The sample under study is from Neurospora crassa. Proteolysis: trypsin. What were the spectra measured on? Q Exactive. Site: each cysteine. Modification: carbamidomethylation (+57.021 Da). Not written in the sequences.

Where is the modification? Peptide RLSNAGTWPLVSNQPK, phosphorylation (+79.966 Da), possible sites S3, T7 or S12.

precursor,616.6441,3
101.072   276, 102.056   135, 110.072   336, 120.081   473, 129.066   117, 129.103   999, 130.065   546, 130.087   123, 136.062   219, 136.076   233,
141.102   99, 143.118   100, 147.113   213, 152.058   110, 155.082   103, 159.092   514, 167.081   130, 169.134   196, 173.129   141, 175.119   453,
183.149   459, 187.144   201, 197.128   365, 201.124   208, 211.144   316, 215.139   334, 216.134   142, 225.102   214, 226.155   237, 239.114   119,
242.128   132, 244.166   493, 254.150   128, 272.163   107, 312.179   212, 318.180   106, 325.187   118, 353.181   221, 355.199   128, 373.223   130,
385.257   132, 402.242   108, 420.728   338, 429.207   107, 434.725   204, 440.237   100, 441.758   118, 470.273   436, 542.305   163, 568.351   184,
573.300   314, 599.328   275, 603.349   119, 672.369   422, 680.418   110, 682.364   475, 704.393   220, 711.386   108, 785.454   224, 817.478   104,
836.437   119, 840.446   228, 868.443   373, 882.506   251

Localization to T7 is in line with b5 at 542.305 and b6 at 599.328; localization to S3 is not. The site that agrees with y5 at 573.300, y6 at 672.369 and y8 at 882.506 is T7 and not S12. The modification sits at T7, so the peptide is RLSNAGT[Phospho]WPLVSNQPK.

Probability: 99%
Matched peaks:
ion	m/z
y1-H2O	129.103
immonium W	159.092
y2	244.166
b7-H3PO4	682.364
y6	672.369
b8-H3PO4	868.443
y5	573.300
immonium Q	101.072
b6	599.328
y8	882.506
y2-H2O	226.155
y7	785.454
y1	147.113
b8-H3PO4^2+	434.725
b5	542.305
y3-NH3	355.199
y1-NH3	130.087
y8^2+	441.758
internal-VSNQ	429.207